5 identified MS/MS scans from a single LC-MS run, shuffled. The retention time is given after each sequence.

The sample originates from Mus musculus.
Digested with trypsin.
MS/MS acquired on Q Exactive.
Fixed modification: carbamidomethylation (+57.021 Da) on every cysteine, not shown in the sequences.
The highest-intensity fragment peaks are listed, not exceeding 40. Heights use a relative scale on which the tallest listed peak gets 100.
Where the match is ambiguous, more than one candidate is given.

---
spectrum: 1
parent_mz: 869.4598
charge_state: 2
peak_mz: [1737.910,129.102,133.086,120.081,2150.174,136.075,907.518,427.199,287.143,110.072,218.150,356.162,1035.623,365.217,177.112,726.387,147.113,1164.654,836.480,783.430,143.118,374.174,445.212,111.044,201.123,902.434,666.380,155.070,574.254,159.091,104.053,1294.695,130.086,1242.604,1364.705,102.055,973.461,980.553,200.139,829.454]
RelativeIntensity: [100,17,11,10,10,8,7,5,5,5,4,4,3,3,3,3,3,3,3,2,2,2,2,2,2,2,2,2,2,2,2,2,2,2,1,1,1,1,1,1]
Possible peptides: {"[Acetyl]-MLSAEEKAAVTSLFAK": "99%"}
Assigned peaks: 1737.910 precursor, 129.102 y1-H2O, 120.081 immonium F, 907.518 y9, 427.199 b4-H2O, 287.143 b2, 218.150 y2, 356.162 b3-H2O, 1035.623 y10, 365.217 y3, 726.387 y14 2+, 147.113 y1, 1164.654 y11, 836.480 y8, 374.174 b3, 445.212 b4, 201.123 y2-NH3, 902.434 b8, 666.380 y6, 574.254 b5, 104.053 immonium M, 130.086 y1-NH3, 1242.604 b12-H2O, 102.055 immonium E, 973.461 b9, 200.139 y2-H2O
tR = 68.7 min

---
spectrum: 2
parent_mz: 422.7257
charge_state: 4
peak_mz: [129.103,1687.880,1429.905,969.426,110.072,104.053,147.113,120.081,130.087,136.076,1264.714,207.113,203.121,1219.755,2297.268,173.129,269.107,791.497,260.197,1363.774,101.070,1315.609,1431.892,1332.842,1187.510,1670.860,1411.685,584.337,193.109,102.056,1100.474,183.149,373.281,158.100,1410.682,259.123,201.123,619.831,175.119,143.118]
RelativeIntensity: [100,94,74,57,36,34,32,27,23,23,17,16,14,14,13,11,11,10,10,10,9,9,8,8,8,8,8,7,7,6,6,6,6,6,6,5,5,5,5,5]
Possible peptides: {"HMMIRGENMSKILK": "99%"}
Assigned peaks: 129.103 y1-H2O, 1687.880 precursor, 110.072 immonium H, 104.053 immonium M, 147.113 y1, 130.087 y1-NH3, 269.107 b2, 260.197 y2, 1315.609 b11, 1187.510 b10, 1411.685 b12-H2O M+1, 102.056 immonium E, 1100.474 b9, 373.281 y3, 1410.682 b12-H2O
tR = 31.7 min

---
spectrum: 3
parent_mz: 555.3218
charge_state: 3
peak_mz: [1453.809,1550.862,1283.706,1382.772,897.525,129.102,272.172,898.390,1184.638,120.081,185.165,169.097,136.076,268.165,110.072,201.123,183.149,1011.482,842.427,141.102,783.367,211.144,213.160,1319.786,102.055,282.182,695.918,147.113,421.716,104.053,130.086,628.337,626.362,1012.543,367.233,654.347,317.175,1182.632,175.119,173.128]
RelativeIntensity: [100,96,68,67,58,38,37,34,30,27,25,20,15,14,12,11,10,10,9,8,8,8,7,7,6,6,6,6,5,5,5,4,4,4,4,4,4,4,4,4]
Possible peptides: {"LPAVVTADLRLNEPR": "99%"}
Assigned peaks: 1453.809 y13, 1550.862 y14, 1283.706 y11, 1382.772 y12, 897.525 y7, 272.172 y2, 1184.638 y10, 169.097 int PA, 268.165 int PAV, 201.123 int VT, 183.149 a2, 141.102 int PA-CO, 211.144 b2, 102.055 immonium E, 282.182 b3, 628.337 y5, 367.233 int PAVV, 175.119 y1, 173.128 int VT-CO
tR = 49.3 min

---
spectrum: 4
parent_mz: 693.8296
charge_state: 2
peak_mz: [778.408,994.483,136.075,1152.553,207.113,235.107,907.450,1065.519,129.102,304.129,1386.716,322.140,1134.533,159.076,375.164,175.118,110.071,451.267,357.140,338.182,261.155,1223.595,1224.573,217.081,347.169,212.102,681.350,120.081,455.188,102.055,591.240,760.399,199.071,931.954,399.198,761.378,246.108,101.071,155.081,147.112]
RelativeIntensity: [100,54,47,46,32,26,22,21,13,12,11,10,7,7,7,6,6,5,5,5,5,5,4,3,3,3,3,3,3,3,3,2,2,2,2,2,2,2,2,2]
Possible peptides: {"YASASEPTEIYR": "99%"}
Assigned peaks: 778.408 y6, 994.483 y8, 136.075 immonium Y, 1152.553 y10, 207.113 a2, 235.107 b2, 907.450 y7, 1065.519 y9, 304.129 b3-H2O, 322.140 b3, 1134.533 y10-H2O, 159.076 int AS, 375.164 b4-H2O, 175.118 y1, 451.267 y3, 338.182 y2, 1223.595 y11, 217.081 int SE, 681.350 y5, 102.055 immonium E, 591.240 b6-H2O, 760.399 y6-H2O, 199.071 int SE-H2O, 761.378 y6-NH3, 246.108 int SAS
tR = 35.2 min

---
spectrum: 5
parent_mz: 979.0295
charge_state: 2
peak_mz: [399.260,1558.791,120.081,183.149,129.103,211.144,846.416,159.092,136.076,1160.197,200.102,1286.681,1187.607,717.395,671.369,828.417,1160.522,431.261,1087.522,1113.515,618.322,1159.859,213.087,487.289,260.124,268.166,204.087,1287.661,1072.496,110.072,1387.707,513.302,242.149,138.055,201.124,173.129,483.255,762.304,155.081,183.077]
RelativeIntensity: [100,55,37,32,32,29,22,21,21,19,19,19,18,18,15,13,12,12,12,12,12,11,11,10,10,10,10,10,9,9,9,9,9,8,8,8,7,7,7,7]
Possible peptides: {"SISKAMVENGGLVTGNPLGI": "99%"}
Assigned peaks: 399.260 y4, 1558.791 b16, 183.149 int PL-CO, 211.144 int PL, 1286.681 b13, 1187.607 b12, 717.395 b7, 671.369 y7, 828.417 b17 2+, 618.322 b6, 487.289 b5, 268.166 int PLG, 1387.707 b14, 513.302 y5, 201.124 b2, 173.129 a2
tR = 59.6 min